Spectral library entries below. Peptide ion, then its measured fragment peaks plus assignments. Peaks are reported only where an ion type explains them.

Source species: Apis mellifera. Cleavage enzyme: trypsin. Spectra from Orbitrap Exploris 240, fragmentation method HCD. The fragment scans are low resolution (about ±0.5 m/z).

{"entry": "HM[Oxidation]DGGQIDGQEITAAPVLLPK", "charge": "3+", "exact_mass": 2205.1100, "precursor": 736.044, "peak_list": [[642.36,100,"b6"],[244.33,95,"y2"],[666.60,73,"y6"],[909.67,58,"y9"],[755.44,53,"b7"],[357.33,44,"y3"],[870.42,40,"b8"],[643.36,40,"b6 isotope"],[910.66,35,"y9 isotope"],[229.26,33,"b4++"],[808.57,33,"y8"],[667.58,32,"y6 isotope"],[1184.55,32,"b11"],[285.26,31,"b2 or y5++"],[470.40,29,"y4"],[147.30,29,"y1"],[452.36,27,"y4-H2O"],[226.28,27,"y2-H2O"],[1185.58,26,"b11 isotope"],[756.41,24,"b7 isotope"],[1055.53,23,"b10"],[514.34,23,"b5"],[339.25,22,"y3-H2O"],[648.48,21,"y6-H2O"],[464.40,20,"b9++"]]}
Reliability: 99%

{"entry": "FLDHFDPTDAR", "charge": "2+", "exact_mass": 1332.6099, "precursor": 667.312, "peak_list": [[246.22,100,"y2"],[559.32,87,"y5"],[175.20,42,"y1"],[243.22,23,"b2-H2O"],[560.29,22,"y5 isotope"],[157.18,21,"y1-H2O"],[261.19,21,"b2"],[233.22,20,"a2"],[513.33,17,"b4"],[361.16,16,"y3"]]}
Reliability: 99%

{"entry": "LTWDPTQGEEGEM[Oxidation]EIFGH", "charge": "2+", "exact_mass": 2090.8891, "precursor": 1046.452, "peak_list": [[159.15,100,"imm W"],[213.13,64,"y2"],[360.19,52,"y3"],[187.21,48,"a2"],[215.21,48,"b2"],[156.15,47,"y1"],[1250.61,23,"y11"],[473.32,23,"y4"],[195.17,18,"y2-H2O"],[383.22,18,"b3-H2O"],[516.28,17,"b4"],[871.45,17,"a8"],[935.44,17,"y8"],[401.22,16,"b3"],[602.33,14,"y5"],[1064.59,12,"y9"],[1576.81,12,"y14"],[749.36,12,"y6"]]}
Reliability: 99%

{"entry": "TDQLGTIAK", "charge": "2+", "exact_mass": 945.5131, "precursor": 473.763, "peak_list": [[147.19,100,"y1"],[200.24,96,"y2-H2O"],[218.25,85,"y2"],[489.36,80,"y5"],[189.18,60,"a2"],[217.20,55,"b2"],[602.46,51,"y6"],[713.52,36,"y7-NH3"],[331.26,34,"y3"],[345.15,34,"b3"],[327.18,28,"b3-H2O"],[490.38,24,"y5 isotope"],[603.42,22,"y6 isotope"],[432.34,21,"y4"]]}
Reliability: 99%

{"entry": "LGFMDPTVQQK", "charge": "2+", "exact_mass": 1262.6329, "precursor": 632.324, "peak_list": [[120.21,100,"imm F"],[700.44,52,"y6"],[318.23,26,"b3"],[129.18,21,"y1-H2O"],[386.22,21,"y3-NH3"],[147.21,20,"y1"],[385.24,17,"y3-H2O"],[171.19,16,"b2"],[701.45,14,"y6 isotope"],[257.19,14,"y2-H2O"],[815.50,13,"y7"],[502.41,10,"y4"],[403.26,10,"y3"],[946.57,9,"y8"],[143.19,8,"a2"],[275.26,8,"y2"],[683.39,8,"y6-NH3"],[387.22,7,"y3-NH3 isotope"],[816.50,6,"y7 isotope"]]}
Reliability: 99%

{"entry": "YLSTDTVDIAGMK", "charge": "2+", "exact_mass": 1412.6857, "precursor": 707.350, "peak_list": [[249.21,100,"a2"],[406.27,28,"y4"],[1137.67,24,"y11"],[277.18,23,"b2"],[335.21,20,"y3"],[634.45,18,"y6"],[1138.65,14,"y11 isotope"],[147.14,14,"y1"],[519.27,12,"y5"],[278.23,11,"y2"],[129.20,11,"y1-H2O"],[407.25,10,"y4 isotope"],[733.56,9,"y7"],[834.60,9,"y8"],[949.53,8,"y9"],[1050.58,8,"y10"],[346.27,7,"b3-H2O"],[635.35,6,"y6 isotope"]]}
Reliability: 99%